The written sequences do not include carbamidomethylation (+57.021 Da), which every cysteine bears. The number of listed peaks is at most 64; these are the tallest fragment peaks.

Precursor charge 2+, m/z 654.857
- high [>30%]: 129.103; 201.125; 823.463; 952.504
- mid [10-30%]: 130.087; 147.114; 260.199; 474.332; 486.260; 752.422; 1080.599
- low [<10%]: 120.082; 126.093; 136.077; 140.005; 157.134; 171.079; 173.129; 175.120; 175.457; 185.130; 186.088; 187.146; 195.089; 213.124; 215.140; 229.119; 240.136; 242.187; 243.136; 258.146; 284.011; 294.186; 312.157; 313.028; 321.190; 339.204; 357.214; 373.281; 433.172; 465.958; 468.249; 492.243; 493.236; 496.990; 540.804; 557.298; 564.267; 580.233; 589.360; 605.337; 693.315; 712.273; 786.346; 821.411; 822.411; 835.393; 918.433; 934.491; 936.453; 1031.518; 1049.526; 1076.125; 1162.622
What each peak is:
147.114: y1+ +K
260.199: y2+ +I
373.281: y3+ +L
474.332: y4+ +T
589.360: y5+ +D
752.422: y6+ +Y
823.463: y7+ +A
952.504: y8+ +E
1080.599: y9+ +K
540.804: y9++
557.298: b5+
835.393: b7+ +YD
936.453: b8+ +T
1049.526: b9+ +L
1162.622: b10+ +I
129.103: y1-H2O+
130.087: y1-NH3+
242.187: y2-H2O+
934.491: y8-H2O+
468.249: y8-NH3++
918.433: b8-H2O+
1031.518: b9-H2O+
187.146: int TL-CO
215.140: int TL
240.136: int KE-H2O
258.146: int KE
136.077: imm Y
Top hit: [Carbamyl]-GKKEAYDTLIK
Probability: 0.90
Could also be: none
Modifications: carbamylation on the N-terminus | Molecular formula: C58H97N15O19 | Monoisotopic mass: 1307.7085 Da | Protein match: Tumor necrosis factor receptor superfamily member 6 (FAS, P25445) | Location: 286-296 | Protein's organism: Homo sapiens | Observed mass: 1307.699 Da

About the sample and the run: The sample under study is from Homo sapiens. Fragmentation: HCD.